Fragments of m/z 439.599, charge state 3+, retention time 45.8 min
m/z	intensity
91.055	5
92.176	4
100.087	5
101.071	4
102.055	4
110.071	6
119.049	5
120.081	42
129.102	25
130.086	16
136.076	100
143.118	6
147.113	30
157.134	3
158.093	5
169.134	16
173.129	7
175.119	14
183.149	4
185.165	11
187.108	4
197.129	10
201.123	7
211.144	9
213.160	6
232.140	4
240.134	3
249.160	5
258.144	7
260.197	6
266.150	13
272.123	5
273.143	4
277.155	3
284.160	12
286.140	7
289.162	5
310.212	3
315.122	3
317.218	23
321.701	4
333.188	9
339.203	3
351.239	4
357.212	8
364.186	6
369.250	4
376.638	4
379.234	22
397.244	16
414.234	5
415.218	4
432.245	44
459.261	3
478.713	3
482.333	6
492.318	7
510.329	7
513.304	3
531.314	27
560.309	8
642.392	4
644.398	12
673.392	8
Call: IPVSIYLVN(deam)GIK, 0.99
Theoretical neutral mass: 1315.7751 Da | Intensity explained: 74% | Organism: Aliivibrio salmonicida | Precursor neutral mass: 1315.775 Da | Order taken from the database: I1-P2
Peak identities:
129.102,y1-H2O+
130.086,y1-NH3+
136.076,imm. Y
147.113,y1+
169.134,internal PV-CO
173.129,internal SI-CO
183.149,a2+
185.165,internal LV-CO
187.108,internal VS
197.129,internal PV
201.123,internal SI
211.144,b2+
213.160,internal LV
249.160,internal IY-CO
260.197,y2+
266.150,internal PVS-H2O
272.123,internal VN(deam)G
277.155,internal IY
284.160,internal PVS
286.140,internal N(deam)GI
310.212,b3+
317.218,y3+
364.186,internal SIY
369.250,a4+
379.234,b4-H2O+
397.244,b4+
414.234,y4-H2O+
415.218,y4-NH3+
432.245,y4+
482.333,a5+
492.318,b5-H2O+
510.329,b5+
531.314,y5+
560.309,internal PVSIY
644.398,y6+
673.392,b6+

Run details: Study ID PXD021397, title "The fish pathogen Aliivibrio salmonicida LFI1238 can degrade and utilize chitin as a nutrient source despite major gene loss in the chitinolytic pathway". Sampled organism(s): Aliivibrio salmonicida LFI1238. The sample: strain: LFI1238; medium: minimal medium with 1% beta-chitin as sole carbon source; time: mid-exponential phase. Enzyme: trypsin. Mass spectrometer: Q Exactive. Fragmentation method: HCD.